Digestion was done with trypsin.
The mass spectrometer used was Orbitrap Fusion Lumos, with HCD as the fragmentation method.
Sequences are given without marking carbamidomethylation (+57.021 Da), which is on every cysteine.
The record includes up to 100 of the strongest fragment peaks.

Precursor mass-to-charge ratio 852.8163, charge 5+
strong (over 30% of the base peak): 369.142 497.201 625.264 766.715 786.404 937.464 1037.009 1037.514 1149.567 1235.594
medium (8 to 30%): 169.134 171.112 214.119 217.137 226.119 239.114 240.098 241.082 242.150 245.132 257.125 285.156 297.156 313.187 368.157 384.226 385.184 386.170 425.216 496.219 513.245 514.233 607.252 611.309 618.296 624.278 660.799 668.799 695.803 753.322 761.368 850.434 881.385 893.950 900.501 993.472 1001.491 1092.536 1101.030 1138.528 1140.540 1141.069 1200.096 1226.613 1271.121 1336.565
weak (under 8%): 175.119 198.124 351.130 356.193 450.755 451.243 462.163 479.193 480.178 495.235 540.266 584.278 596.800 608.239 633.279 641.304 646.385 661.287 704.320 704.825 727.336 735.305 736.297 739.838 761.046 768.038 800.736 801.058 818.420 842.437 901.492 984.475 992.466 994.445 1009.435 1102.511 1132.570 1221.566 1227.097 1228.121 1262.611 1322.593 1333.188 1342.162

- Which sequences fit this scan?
    [Gln->pyro-Glu]-QEQQQQQQQQAAAVAAAATPQAQSSQPQSMLDQQRELAR (high, 99%)

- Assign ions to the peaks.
  internal-AV	171.11
y1	175.12
internal-PQ-CO	198.12
internal-AAA	214.12
internal-ML-CO	217.14
internal-PQ	226.12
b2	241.08
internal-AAV	242.15
internal-ML	245.13
internal-QQ	257.13
internal-AAAA	285.16
internal-PQA	297.16
internal-AAAV	313.19
b3-H2O	351.13
internal-EQQ-H2O	368.16
b3	369.14
internal-QQQ	385.18
internal-EQQ	386.17
internal-PQAQ	425.22
y7++	450.76
b4-H2O	479.19
b4-NH3	480.18
b4	497.20
internal-QQQQ	513.25
b5-H2O	607.25
b5-NH3	608.24
b5	625.26
b6-H2O	735.31
b6-NH3	736.30
b6	753.32
y20+++	766.72
y13++	786.40
y14++	850.43
b7	881.39
y15++	893.95
y7	900.50
y16++	937.46
y17++	1001.49
b8	1009.44
y18++	1037.01
y18++ 13C	1037.51
y19-NH3++	1092.54
y19++	1101.03
y20-NH3++	1141.07
y20++	1149.57
y21++	1200.10
y22-H2O++	1226.61
y22-NH3++	1227.10
y22++	1235.59
y23-NH3++	1262.61
y23++	1271.12
y25++	1342.16

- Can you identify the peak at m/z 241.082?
  The identity of the m/z 241.082 peak is b2: the first 2 residues (QE), charge 1+.

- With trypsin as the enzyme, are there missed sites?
  Missed sites: 1, after R35.